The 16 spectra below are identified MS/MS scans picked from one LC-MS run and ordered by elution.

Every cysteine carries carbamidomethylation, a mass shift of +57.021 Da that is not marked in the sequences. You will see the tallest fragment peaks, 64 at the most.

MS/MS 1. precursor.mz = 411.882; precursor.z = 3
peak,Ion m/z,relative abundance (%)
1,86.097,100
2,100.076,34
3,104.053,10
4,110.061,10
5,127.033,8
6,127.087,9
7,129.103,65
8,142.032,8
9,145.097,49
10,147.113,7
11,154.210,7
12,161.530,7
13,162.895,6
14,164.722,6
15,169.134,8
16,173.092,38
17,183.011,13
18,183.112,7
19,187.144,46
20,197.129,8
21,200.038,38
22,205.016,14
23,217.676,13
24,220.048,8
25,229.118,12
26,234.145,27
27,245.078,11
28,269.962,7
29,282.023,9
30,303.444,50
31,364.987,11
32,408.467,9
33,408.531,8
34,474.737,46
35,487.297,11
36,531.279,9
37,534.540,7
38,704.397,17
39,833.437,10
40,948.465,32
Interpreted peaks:
147.113,y(1) +K
234.145,y(2) +S
704.397,y(6)
833.437,y(7) +E
948.465,y(8) +D
474.737,y(8)^2
531.279,y(9)^2 +L
173.092,b(2) +AT
129.103,y(1)-H2O
145.097,a(2)
229.118,internal LD
245.078,internal DE
86.097,immonium L/I
Best hit: ATLDEDNLKSK (confident, 99%)
Modifications: none
Molecular formula: C51H88N14O21
Taxon: Drosophila virilis

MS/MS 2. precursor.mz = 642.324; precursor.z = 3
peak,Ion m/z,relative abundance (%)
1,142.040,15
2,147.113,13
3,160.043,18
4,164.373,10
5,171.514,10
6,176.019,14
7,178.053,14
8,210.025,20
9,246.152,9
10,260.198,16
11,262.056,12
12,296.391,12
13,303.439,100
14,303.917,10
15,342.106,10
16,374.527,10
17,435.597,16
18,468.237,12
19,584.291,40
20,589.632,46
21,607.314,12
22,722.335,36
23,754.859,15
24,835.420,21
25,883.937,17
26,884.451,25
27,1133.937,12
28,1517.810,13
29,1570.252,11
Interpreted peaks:
147.113,y(1) +K
260.198,y(2) +L
607.314,y(5) +SEM
722.335,y(6) +D
835.420,y(7) +I
883.937,y(15)^2
589.632,y(15)^3
Best hit: ASPGKHQQQQIDSEMLK (fairly confident, 90%)
Modifications: none
Molecular formula: C80H133N25O28S
Taxon: Drosophila virilis

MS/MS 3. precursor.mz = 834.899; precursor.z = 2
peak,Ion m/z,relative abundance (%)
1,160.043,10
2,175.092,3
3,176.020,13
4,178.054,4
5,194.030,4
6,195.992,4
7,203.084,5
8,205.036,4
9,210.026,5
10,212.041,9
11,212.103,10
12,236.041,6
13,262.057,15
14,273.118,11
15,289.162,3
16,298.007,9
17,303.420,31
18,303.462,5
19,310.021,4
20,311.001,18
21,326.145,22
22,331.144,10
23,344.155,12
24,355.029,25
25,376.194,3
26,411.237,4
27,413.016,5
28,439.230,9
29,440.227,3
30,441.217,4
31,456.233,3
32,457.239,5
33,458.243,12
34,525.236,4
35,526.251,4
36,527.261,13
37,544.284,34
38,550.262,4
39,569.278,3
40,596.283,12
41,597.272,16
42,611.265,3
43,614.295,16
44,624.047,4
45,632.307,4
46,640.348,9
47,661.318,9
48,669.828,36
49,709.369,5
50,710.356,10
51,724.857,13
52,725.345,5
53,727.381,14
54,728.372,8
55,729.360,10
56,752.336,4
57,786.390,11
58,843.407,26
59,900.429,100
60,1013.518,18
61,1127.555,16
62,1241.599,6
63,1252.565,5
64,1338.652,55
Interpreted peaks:
289.162,y(3) +GGR
376.194,y(4) +S
544.284,y(6) +PA
729.360,y(9) +GGA
786.390,y(10) +G
843.407,y(11) +G
900.429,y(12) +G
1013.518,y(13) +L
1127.555,y(14) +N
1241.599,y(15) +N
1338.652,y(16) +P
669.828,y(16)^2
203.084,b(2) +MA
331.144,b(3) +Q
527.261,y(6)-NH3
661.318,y(16)-NH3^2
724.857,y(17)-H2O^2
725.345,y(17)-NH3^2
752.336,b(7)-NH3
175.092,a(2)
212.103,internal PN
273.118,internal ASGG
326.145,internal PNN
439.230,internal PNNL
Best hit: MAQPNNLGGGGGAPASGGR (confident, 99%)
Modifications: none
Molecular formula: C66H109N25O24S
Taxon: Drosophila virilis

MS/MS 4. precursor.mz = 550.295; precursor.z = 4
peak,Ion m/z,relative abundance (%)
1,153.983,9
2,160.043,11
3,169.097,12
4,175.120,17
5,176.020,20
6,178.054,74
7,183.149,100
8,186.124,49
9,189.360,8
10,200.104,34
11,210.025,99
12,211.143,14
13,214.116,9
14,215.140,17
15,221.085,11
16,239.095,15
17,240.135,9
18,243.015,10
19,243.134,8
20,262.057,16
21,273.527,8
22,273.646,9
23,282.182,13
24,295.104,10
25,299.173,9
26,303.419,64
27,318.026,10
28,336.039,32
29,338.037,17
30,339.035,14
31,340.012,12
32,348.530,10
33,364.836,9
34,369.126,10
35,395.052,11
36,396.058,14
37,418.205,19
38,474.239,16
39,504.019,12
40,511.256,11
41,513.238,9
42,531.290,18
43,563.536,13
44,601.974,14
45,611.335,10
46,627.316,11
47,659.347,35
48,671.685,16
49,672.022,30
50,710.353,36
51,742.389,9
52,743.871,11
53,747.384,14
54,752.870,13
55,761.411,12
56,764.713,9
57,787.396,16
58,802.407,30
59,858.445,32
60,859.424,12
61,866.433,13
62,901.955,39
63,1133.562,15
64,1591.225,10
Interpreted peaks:
511.256,y(4)
747.384,y(6) +HV
1133.562,y(10)
752.870,y(13)^2 +NEK
802.407,y(14)^2 +V
866.433,y(15)^2 +Q
901.955,y(16)^2 +A
671.685,y(18)^3 +PI
504.019,y(18)^4
186.124,b(2) +GK
743.871,y(13)-H2O^2
169.097,b(2)-NH3
672.022,y(18)^3+i
Best hit: GKPIAQVNEKTGVEHVYNSK (fairly confident, 90%)
Modifications: none
Molecular formula: C96H156N28O31
Taxon: Drosophila virilis

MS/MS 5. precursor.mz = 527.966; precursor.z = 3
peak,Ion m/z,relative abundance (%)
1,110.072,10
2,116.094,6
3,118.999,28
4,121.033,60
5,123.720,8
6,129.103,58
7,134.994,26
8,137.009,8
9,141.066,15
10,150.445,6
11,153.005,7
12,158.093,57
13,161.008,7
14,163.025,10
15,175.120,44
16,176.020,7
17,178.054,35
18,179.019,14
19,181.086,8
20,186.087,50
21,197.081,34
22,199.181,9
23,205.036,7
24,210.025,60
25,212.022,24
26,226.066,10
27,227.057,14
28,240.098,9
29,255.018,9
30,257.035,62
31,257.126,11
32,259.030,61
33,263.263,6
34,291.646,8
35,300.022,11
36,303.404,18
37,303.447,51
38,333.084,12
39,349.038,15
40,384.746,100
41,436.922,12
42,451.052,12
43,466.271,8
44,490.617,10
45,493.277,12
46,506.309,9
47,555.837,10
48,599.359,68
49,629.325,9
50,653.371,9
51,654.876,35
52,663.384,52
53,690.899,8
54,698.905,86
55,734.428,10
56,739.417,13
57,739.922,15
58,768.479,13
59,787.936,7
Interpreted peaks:
175.120,y(1) +R
768.479,y(6)
384.746,y(6)^2
506.309,y(8)^2 +KD
555.837,y(9)^2 +V
599.359,y(10)^2 +S
663.384,y(11)^2 +Q
698.905,y(12)^2 +A
466.271,y(12)^3
734.428,y(13)^2 +A
186.087,b(2) +NA
257.126,b(3) +A
654.876,y(11)-NH3^2
240.098,b(3)-NH3
158.093,a(2)
Best hit: NAAQSVKDVPQLRR (confident, 99%)
Modifications: none
Molecular formula: C66H116N24O21
Taxon: Drosophila virilis

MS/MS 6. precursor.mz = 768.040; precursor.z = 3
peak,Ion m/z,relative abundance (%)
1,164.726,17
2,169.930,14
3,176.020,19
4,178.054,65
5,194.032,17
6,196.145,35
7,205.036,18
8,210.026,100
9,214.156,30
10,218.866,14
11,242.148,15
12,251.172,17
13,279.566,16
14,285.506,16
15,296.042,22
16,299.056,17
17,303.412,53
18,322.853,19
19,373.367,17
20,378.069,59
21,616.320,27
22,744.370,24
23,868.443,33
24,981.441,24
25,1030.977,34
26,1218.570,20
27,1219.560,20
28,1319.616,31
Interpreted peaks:
616.320,y(5)
744.370,y(6) +Q
1218.570,y(10)
1319.616,y(11) +T
981.441,y(16)^2
1030.977,y(17)^2 +V
242.148,b(2) +QI
214.156,a(2)
Best hit: QIVINDYHTSQQMQGQQQR (fairly confident, 90%)
Modifications: none
Molecular formula: C95H152N32O33S
Taxon: Drosophila virilis

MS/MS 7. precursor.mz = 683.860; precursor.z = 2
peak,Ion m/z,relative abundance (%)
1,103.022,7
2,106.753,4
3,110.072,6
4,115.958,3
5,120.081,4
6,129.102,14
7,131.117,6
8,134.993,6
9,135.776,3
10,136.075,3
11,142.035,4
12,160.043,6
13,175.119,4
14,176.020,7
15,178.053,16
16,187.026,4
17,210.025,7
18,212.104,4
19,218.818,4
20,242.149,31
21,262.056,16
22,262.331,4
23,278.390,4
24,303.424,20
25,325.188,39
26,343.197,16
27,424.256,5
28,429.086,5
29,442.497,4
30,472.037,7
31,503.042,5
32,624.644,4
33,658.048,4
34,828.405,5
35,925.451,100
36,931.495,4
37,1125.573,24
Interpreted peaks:
175.119,y(1) +R
828.405,y(7)
925.451,y(8) +P
1125.573,y(10) +TV
242.149,b(2) +IQ
343.197,b(3) +T
325.188,b(3)-H2O
424.256,b(4)-H2O
120.081,immonium F
136.075,immonium Y
Best hit: IQTVPGYANTFR (fairly confident, 90%)
Modifications: none
Molecular formula: C62H95N17O18
Taxon: Drosophila virilis

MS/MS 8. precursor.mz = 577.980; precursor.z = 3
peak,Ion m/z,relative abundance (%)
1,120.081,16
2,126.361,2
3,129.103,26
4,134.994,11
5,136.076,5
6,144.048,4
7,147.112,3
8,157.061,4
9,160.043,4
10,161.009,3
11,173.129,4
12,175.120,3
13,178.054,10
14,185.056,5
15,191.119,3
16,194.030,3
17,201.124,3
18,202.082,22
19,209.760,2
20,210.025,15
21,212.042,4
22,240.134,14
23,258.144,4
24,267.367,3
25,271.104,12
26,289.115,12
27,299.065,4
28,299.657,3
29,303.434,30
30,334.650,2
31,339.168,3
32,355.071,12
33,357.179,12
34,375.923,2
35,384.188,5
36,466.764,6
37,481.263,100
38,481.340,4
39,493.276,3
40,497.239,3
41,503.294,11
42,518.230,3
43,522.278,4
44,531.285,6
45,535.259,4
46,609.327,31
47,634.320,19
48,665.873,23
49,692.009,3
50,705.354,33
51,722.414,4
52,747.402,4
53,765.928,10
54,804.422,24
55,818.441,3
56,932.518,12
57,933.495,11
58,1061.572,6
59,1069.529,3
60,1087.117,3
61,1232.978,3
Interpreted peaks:
175.120,y(1) +R
503.294,y(4) +QLS
705.354,y(6) +SD
804.422,y(7) +V
932.518,y(8) +K
466.764,y(8)^2
1061.572,y(9) +E
531.285,y(9)^2
609.327,y(11)^2 +GV
665.873,y(12)^2 +L
722.414,y(13)^2 +L
765.928,y(14)^2 +S
202.082,b(2) +SN
289.115,b(3) +S
522.278,y(9)-H2O^2
185.056,b(2)-NH3
271.104,b(3)-H2O
384.188,b(4)-H2O
357.179,internal DQL
Best hit: SNSLLGVEKVSDQLSR (confident, 99%)
Modifications: none
Molecular formula: C72H126N22O27
Taxon: Drosophila virilis

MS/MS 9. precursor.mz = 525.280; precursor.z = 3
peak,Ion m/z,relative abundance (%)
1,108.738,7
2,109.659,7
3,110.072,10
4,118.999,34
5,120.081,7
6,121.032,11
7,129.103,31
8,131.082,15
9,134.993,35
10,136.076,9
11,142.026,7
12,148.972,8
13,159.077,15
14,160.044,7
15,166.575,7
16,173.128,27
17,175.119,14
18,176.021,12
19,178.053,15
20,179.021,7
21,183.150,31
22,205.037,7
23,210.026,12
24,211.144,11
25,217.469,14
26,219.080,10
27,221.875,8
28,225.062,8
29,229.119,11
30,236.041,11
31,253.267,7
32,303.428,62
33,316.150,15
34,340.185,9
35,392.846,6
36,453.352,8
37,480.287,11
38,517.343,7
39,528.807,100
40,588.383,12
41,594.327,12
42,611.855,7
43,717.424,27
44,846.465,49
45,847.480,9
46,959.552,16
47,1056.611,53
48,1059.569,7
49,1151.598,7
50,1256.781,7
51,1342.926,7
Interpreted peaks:
175.119,y(1) +R
517.343,y(4) +TLK
588.383,y(5) +A
717.424,y(6) +E
846.465,y(7) +E
959.552,y(8) +L
480.287,y(8)^2
1056.611,y(9) +P
528.807,y(9)^2
594.327,y(10)^2 +M
159.077,b(2) +AS
131.082,a(2)
316.150,internal SLD
340.185,internal PLE
Best hit: ASLDMPLEEATLKR (confident, 99%)
Modifications: none
Molecular formula: C67H116N18O23S
Taxon: Drosophila virilis

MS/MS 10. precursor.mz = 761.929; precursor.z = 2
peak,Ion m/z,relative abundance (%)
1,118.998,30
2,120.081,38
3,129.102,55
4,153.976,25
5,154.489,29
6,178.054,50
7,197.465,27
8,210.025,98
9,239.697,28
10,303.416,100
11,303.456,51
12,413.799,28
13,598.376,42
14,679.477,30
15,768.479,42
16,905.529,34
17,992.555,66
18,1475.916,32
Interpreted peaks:
598.376,y(5)
768.479,y(7) +GL
905.529,y(8) +H
992.555,y(9) +S
120.081,immonium F
Best hit: AFAGAISHGLPNIVR (fairly confident, 90%)
Modifications: none
Molecular formula: C69H111N21O18
Taxon: Drosophila virilis

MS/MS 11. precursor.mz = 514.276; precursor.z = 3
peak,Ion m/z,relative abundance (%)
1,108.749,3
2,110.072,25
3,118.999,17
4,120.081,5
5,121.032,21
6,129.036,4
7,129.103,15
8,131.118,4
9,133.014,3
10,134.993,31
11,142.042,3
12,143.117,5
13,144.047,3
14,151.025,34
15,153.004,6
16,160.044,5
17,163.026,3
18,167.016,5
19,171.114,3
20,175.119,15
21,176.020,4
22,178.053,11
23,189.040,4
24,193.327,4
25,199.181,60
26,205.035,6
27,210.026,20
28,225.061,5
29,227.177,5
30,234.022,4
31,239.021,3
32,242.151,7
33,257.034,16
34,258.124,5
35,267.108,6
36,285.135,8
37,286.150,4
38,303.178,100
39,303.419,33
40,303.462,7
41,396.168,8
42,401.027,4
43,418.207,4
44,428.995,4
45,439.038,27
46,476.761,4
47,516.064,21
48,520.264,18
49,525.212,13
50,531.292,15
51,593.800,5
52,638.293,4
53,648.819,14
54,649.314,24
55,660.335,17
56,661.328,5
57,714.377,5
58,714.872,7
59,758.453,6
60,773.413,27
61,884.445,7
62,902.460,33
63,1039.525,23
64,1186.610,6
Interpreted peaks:
175.119,y(1) +R
303.178,y(2) +Q
418.207,y(3) +D
531.292,y(4) +L
660.335,y(5) +E
773.413,y(6) +L
902.460,y(7) +E
1039.525,y(8) +H
520.264,y(8)^2
593.800,y(9)^2 +F
714.377,y(11)^2 +LQ
227.177,b(2) +LL
286.150,y(2)-NH3
884.445,y(7)-H2O
648.819,y(10)-H2O^2
649.314,y(10)-NH3^2
199.181,a(2)
242.151,internal LQ
267.108,internal HE
285.135,internal FH
110.072,immonium H
120.081,immonium F
Best hit: LLQFHELELDQR (confident, 99%)
Modifications: none
Molecular formula: C69H109N19O21
Taxon: Drosophila virilis

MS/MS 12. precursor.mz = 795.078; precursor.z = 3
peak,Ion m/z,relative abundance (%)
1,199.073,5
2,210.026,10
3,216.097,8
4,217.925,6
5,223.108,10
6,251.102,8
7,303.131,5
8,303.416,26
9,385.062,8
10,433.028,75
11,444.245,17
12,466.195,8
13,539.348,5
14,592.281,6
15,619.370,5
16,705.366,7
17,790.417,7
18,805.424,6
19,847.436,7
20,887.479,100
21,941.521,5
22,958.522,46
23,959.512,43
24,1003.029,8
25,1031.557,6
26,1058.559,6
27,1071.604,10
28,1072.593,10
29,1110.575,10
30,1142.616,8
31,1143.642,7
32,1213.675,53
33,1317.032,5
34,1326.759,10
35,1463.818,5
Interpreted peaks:
619.370,y(5)
790.417,y(7) +GN
887.479,y(8) +P
444.245,y(8)^2
958.522,y(9) +A
1071.604,y(10) +I
1142.616,y(11) +A
1213.675,y(12) +A
1326.759,y(13) +I
1463.818,y(14) +H
959.512,y(19)^2
1003.029,y(20)^2 +S
1110.575,y(22)^2 +SQ
251.102,b(2) +YS
466.195,b(4) +QS
1058.559,y(21)-NH3^2
223.108,a(2)
216.097,internal SQ
303.131,internal SQS
592.281,internal PVGSNH
Best hit: YSQSPVGSNHIAAIAPGNSLLMR (confident, 99%)
Modifications: none
Molecular formula: C103H167N31O32S
Taxon: Drosophila virilis

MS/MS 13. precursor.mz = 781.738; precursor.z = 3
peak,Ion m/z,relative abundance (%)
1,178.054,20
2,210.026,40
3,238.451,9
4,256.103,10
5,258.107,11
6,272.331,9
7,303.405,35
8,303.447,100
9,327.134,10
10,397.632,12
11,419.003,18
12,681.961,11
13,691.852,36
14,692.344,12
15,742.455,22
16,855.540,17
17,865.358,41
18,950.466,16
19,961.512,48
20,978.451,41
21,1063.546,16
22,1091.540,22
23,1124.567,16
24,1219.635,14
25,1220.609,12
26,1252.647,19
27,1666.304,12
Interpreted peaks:
961.512,y(9)
1124.567,y(10) +Y
1252.647,y(11) +K
865.358,b(7)
978.451,b(8) +I
1091.540,b(9) +I
1219.635,b(10) +K
691.852,b(11)^2 +Y
1063.546,a(9)
Best hit: NRMDAYNIIKYPLTTEAAMK (fairly confident, 90%)
Modifications: none
Molecular formula: C103H167N27O31S2
Taxon: Drosophila virilis

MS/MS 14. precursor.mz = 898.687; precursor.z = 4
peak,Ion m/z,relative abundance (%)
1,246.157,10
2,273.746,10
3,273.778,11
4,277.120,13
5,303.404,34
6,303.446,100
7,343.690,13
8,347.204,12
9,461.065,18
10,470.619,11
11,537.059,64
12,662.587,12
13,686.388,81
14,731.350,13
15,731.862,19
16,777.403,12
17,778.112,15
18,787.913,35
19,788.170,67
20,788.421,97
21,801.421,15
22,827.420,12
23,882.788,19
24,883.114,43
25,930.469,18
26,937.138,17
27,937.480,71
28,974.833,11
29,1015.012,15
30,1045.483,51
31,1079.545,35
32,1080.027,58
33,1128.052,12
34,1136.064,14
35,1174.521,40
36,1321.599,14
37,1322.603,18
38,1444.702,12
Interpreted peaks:
246.157,y(2) +AR
347.204,y(3) +T
686.388,y(6) +PLE
343.690,y(6)^2
801.421,y(7) +D
930.469,y(8) +E
1045.483,y(9) +D
1174.521,y(10) +E
1321.599,y(11) +F
1015.012,b(18)^2
1079.545,b(19)^2 +E
1136.064,b(20)^2 +L
827.420,b(15)-NH3^2
1322.603,y(11)+i
Best hit: VQQEATRPVKAYEGLDNEELFEDEDPLETAR (fairly confident, 90%)
Modifications: none
Molecular formula: C154H239N41O58
Taxon: Drosophila virilis

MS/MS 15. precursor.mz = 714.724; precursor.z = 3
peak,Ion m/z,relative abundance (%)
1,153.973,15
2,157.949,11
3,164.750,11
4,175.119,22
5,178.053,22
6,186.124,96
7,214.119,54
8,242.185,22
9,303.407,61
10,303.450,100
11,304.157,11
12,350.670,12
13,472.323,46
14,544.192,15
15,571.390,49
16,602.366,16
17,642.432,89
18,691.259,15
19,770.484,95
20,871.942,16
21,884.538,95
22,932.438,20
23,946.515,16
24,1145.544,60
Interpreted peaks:
175.119,y(1) +R
472.323,y(4) +ALL
571.390,y(5) +V
642.432,y(6) +A
770.484,y(8) +GA
884.538,y(9) +N
214.119,b(2) +NV
602.366,b(5) +LKF
1145.544,b(10)
186.124,a(2)
242.185,internal LK
544.192,internal PSDED
Best hit: NVLKFPSDEDLNGAAVALLR (fairly confident, 90%)
Modifications: none
Molecular formula: C95H156N26O30
Taxon: Drosophila virilis

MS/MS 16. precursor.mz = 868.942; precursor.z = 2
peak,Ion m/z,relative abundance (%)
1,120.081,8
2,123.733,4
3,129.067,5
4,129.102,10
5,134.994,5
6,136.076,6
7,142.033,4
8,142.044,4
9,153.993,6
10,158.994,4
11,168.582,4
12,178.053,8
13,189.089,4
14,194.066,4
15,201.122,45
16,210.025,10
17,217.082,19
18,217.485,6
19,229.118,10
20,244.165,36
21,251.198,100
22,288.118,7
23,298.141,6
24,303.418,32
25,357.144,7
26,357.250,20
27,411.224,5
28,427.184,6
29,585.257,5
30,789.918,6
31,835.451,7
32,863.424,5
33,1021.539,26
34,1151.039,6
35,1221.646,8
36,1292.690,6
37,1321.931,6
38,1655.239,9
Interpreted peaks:
244.165,y(2) +PK
357.250,y(3) +L
835.451,y(7)
1021.539,y(8) +W
1221.646,y(10) +SI
1292.690,y(11) +A
229.118,b(2) +DI
129.102,y(1)-H2O
298.141,b(3)-H2O
427.184,b(4)-H2O
585.257,b(6)-H2O
201.122,a(2)
288.118,internal SEA
136.076,immonium Y
Best hit: DISEASIWDTYVLPK (confident, 99%)
Modifications: none
Molecular formula: C80H121N17O26
Taxon: Drosophila virilis

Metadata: Taxon: Drosophila virilis. Recorded for this sample: treatment: FLAG pull-down of MSL2vir-FLAG; extract: anti-FLAG affinity purification, on-bead tryptic digest. Proteins were proteolysed with trypsin. The fragmentation method was HCD, and the measurements were made on Q Exactive HF.